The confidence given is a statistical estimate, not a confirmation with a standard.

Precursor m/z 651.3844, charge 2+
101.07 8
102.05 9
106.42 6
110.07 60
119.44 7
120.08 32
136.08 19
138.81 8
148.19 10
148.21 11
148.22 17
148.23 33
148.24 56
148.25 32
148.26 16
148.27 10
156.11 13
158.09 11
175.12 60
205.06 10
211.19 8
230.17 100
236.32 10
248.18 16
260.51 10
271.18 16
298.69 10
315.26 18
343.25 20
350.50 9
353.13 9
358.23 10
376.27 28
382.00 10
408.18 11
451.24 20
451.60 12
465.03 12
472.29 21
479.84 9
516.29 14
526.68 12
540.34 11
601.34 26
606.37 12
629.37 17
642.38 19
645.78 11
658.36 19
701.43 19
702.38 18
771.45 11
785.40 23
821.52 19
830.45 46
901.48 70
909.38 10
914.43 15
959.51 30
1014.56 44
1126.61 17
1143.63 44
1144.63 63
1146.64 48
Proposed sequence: [+229.1629]-LEETQALLR
Confidence in the match: high
Formula: C54[13C]4H101N14[15N]O18 | Matched intensity: 35% | Cleavages seen: 7 of 8 | Protein's organism: Felis catus
Fragment assignments: y1 = 175.12, y6 = 701.43, y8 = 959.51, b1 = 343.25, b2 = 472.29, b3 = 601.34, b4 = 702.38, b6 = 901.48, b7 = 1014.56, y1-17 = 158.09, y2-17 = 271.18, a1 = 315.26, p-18(2+) = 642.38, Imm-Q = 101.07, Imm-E = 102.05, whole tag = 230.17

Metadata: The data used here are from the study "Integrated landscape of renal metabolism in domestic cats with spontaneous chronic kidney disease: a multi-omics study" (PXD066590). The specimen is from Felis catus. The sample: material: kidney cortex. Proteolysis: trypsin. The instrument used was Orbitrap Fusion Lumos.